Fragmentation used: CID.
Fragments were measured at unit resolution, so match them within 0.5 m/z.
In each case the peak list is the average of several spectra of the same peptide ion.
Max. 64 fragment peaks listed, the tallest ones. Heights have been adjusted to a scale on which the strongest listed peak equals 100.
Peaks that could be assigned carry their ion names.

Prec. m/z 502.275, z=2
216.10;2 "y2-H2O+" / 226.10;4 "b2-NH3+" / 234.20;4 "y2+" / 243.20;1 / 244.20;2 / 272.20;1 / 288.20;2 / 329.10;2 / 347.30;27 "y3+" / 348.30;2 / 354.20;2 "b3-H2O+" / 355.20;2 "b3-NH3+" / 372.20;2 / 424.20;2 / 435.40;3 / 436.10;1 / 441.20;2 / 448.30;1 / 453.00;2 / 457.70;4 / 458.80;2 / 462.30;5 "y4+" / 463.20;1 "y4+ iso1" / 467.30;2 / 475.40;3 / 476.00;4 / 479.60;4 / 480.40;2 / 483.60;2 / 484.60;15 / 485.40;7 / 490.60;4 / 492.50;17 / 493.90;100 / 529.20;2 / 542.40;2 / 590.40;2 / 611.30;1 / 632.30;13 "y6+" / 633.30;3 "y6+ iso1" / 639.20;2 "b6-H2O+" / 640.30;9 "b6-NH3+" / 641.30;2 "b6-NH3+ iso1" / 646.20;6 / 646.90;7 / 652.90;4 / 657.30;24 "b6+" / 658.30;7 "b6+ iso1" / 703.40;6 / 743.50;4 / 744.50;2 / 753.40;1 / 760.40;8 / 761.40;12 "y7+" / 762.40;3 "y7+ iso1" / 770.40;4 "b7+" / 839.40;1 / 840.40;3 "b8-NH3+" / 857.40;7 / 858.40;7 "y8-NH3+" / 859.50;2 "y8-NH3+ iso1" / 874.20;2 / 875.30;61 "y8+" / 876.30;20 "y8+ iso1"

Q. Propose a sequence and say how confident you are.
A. KNEGLDLSK
Confidence in the match: 0.99

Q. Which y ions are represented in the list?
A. y2, y3, y4, y6, y7 and y8.